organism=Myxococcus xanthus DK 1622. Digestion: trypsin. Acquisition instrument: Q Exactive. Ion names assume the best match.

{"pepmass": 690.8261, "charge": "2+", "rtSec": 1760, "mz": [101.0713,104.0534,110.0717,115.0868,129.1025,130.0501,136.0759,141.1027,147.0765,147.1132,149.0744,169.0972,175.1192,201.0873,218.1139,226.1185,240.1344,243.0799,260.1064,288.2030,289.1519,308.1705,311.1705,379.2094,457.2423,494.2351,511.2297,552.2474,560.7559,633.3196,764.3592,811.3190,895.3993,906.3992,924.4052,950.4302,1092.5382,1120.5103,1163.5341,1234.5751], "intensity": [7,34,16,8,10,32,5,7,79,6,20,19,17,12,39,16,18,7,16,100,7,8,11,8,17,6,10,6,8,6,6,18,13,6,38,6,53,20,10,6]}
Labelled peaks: 147.08 is y1 +Q; 218.11 is y2 +A; 289.15 is y3 +A; 457.24 is y5 +PA; 379.21 is b4; 494.24 is b5 +N[Deamidated]; 811.32 is b8 +SDD; 924.41 is b9 +L; 511.23 is b10²⁺ +P; 1163.53 is b12 +AA; 1234.58 is b13 +A; 130.05 is y1-NH3; 201.09 is y2-NH3; 906.40 is b9-H2O; 141.10 is internal PA-CO; 169.10 is internal PA; 240.13 is internal PAA; 311.17 is internal PAAA; 101.07 is immonium Q; 110.07 is immonium H
Leading candidate: LAGHN[Deamidated]SDDLPAAAQ
Certainty: 98%
Molecular formula: C57H89N17O23 | Calculated monoisotopic mass: 1379.6317 Da | Source protein: Chaperone protein DnaK (MXAN_2747, Q1D8Q9) | Protein positions: 522-535 | Species: Myxococcus xanthus | Precursor neutral mass: 1379.638 Da